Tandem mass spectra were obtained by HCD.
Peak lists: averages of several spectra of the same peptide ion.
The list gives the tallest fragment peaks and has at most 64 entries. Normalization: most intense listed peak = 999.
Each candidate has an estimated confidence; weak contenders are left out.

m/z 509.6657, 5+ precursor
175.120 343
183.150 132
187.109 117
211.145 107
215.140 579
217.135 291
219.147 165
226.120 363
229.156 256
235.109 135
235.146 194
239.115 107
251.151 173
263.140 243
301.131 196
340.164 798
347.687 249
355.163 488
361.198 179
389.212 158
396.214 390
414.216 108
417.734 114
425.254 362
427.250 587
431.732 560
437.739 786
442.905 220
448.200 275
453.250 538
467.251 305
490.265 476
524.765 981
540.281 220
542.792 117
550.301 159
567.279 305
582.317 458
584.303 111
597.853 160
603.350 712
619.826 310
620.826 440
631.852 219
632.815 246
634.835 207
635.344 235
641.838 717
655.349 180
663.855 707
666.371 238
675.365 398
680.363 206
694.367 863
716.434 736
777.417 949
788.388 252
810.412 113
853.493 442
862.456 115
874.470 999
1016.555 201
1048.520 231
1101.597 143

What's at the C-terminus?
Arginine, R.

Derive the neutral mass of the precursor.
2543.292 Da, i.e. (m/z − 1.00728) × 5.

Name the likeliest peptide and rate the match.
THREGLPAADFSVFYHLISIDR (0.99)

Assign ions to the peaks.
y1+ (175.120) | internal LP-CO (183.150) | internal SV (187.109) | internal LP (211.145) | internal FS (235.109) | b2+ (239.115) | internal HL (251.151) | internal YH (301.131) | b6++ (347.687) | internal PAAD (355.163) | b7++ (396.214) | internal YHL (414.216) | y7++ (427.250) | b8++ (431.732) | internal FYH (448.200) | b9++ (467.251) | y4+ (490.265) | b10++ (524.765) | y9++ (582.317) | y5+ (603.350) | y10++ (631.852) | b12-H2O++ (632.815) | y17+++ (655.349) | a6+ (666.371) | y11++ (675.365) | b6+ (694.367) | y6+ (716.434) | y7+ (853.493) | b8+ (862.456) | y8+ (1016.555) | b10+ (1048.520)

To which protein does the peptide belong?
NADH-quinone oxidoreductase subunit C/D (nuoC, P33599), residues 82 to 103.